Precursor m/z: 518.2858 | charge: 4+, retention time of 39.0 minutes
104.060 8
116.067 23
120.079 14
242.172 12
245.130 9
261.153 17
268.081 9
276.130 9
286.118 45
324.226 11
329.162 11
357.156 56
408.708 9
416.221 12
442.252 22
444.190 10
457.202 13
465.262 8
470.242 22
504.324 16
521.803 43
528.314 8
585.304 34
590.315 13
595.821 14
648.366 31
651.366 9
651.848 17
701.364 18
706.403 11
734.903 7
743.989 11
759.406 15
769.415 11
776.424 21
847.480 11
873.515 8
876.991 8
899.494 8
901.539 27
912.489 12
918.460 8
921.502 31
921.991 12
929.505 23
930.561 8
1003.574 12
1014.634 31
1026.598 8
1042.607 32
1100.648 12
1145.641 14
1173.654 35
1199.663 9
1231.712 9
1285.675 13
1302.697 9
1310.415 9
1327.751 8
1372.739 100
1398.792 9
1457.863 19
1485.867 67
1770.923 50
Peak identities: 116.067 y1 | 245.130 internal-LM | 324.226 internal-PLL | 357.156 internal-PMGA | 408.708 b7^2+ | 465.262 b8^2+ | 470.242 internal-PMGAL | 521.803 b9^2+ | 528.314 b14^3+ | 585.304 y6 | 651.366 b11^2+ | 701.364 b6-18 | 734.903 b13-17^2+ | 769.415 y8 | 876.991 b16-18^2+ | 912.489 b8-17 | 921.502 b17^2+ | 921.991 b17^2+ iso1 | 929.505 b8 | 1042.607 b9 | 1145.641 a10 | 1173.654 b10 | 1372.739 b12 | 1485.867 b13 | 1770.923 b16
Best hit: KMRMATPLLMQALPMGALP
Probability: 0.99
Modifications: none
Formula: C91H160N24O22S4
Order not fixed by the main ion series: K1-P7, M15-G16

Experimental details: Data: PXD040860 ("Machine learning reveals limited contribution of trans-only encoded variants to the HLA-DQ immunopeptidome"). The specimen is from Homo sapiens. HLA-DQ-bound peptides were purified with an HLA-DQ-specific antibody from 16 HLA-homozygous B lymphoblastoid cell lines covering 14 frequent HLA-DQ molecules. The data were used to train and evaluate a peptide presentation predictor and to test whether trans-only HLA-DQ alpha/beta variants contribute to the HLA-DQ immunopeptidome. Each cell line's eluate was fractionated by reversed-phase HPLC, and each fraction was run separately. Sample details: run type: fraction series; strain: IHW09023; material: HLA-homozygous B lymphoblastoid cells; medium: RPMI with 15% fetal bovine serum and sodium pyruvate; extract: HLA-DQ-bound peptides (SPVL3 antibody affinity eluate); fraction: RP-HPLC fraction 27. No protease digestion was performed before the peptides were measured. Instrument used: TripleTOF 5600.